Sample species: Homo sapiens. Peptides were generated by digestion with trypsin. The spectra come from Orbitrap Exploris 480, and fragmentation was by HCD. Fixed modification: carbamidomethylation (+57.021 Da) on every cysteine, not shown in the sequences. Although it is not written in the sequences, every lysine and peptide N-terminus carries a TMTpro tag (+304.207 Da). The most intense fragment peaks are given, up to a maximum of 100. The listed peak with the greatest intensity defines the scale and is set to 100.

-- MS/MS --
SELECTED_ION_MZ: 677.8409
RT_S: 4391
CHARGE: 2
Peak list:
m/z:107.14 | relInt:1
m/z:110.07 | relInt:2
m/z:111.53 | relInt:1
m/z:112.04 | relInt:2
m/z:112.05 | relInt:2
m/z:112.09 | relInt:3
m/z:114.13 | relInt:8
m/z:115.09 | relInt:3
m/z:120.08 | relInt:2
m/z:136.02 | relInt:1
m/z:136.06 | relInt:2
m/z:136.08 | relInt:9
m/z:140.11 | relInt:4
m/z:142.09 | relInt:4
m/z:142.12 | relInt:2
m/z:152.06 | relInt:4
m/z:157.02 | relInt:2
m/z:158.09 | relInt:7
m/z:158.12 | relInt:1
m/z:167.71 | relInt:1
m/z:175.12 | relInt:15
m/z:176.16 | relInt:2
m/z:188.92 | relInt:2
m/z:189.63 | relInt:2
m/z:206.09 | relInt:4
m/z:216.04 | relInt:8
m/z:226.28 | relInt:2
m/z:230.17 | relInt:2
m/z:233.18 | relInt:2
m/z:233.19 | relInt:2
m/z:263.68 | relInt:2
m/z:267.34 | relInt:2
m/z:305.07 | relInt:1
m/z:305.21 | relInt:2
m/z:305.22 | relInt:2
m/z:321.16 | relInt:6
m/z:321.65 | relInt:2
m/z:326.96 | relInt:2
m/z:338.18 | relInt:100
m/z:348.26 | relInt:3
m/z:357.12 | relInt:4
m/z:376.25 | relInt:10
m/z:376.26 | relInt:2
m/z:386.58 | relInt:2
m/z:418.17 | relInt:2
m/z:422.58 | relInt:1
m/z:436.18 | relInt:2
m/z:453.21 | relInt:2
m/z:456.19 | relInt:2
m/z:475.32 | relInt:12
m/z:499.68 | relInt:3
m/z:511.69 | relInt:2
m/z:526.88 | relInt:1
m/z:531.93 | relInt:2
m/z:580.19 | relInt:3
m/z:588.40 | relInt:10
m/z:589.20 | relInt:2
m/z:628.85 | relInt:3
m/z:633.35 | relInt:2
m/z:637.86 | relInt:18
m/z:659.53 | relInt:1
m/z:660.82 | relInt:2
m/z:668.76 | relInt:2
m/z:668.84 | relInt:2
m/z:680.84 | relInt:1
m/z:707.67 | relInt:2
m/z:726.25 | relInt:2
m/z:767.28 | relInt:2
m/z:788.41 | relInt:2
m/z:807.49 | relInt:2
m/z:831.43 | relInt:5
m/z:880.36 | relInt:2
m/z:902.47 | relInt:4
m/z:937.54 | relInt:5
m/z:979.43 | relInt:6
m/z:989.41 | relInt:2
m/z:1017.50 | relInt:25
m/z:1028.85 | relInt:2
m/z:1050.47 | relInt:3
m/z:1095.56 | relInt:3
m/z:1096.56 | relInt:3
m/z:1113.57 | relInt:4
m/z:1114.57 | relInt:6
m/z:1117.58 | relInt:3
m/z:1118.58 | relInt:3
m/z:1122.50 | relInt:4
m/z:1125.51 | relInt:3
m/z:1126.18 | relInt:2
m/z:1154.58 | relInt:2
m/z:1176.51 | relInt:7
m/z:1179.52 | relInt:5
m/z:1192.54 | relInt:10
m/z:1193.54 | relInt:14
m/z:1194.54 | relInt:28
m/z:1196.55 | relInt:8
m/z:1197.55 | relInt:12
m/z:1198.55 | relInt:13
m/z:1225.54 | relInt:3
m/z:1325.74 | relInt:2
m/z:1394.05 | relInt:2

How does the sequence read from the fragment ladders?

Precursor at m/z 677.8409 and 2+, hence neutral mass 1353.667 Da.

y series, read from the C-terminus, beginning at water plus a proton (19.018):
y1 175.12: +156.10 = R
y2 338.18: +163.06 = Y
y3 453.21: +115.03 = D
y? 767.28: +314.07 = an open gap
y? 880.36: +113.08 = L/I
y? 979.43: +99.07 = V
Going from the last y ion to the whole peptide (MH+): 375.24 = A with the terminal +304.21

b ladder, starting at 1.007 for a proton, read from the N-terminus:
b1 376.25: +375.24 = A with the terminal +304.21
b2 475.32: +99.07 = V
b3 588.40: +113.08 = L/I
b4 831.43: +243.03 = Y(+79.97)
b5 902.47: +71.04 = A
b6 1017.50: +115.03 = D
End of the b ladder to MH+ - H2O: 319.16 = a gap that may be R + Y (this step gives no order)

Record: peptide AVLY(+79.97)ADYR, matched; mass 1353.665 Da, calculated. These steps cannot tell L from I.

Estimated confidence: 99%
Ion assignments: 175.12 -> y1, 338.18 -> y2, 453.21 -> y3, 767.28 -> y5, 880.36 -> y6, 979.43 -> y7, 376.25 -> b1, 475.32 -> b2, 588.40 -> b3, 831.43 -> b4, 902.47 -> b5, 1017.50 -> b6, 158.09 -> y1-NH3, 321.16 -> y2-NH3, 436.18 -> y3-NH3, 348.26 -> a1, 628.85 -> precursor-H3PO4 2+, 668.84 -> precursor-H2O 2+, 357.12 -> int LY(+79.97), 456.19 -> int VLY(+79.97), 112.09 -> imm. R-NH3, 136.08 -> imm. Y, 216.04 -> imm. Y(ph), 305.21 -> tag ion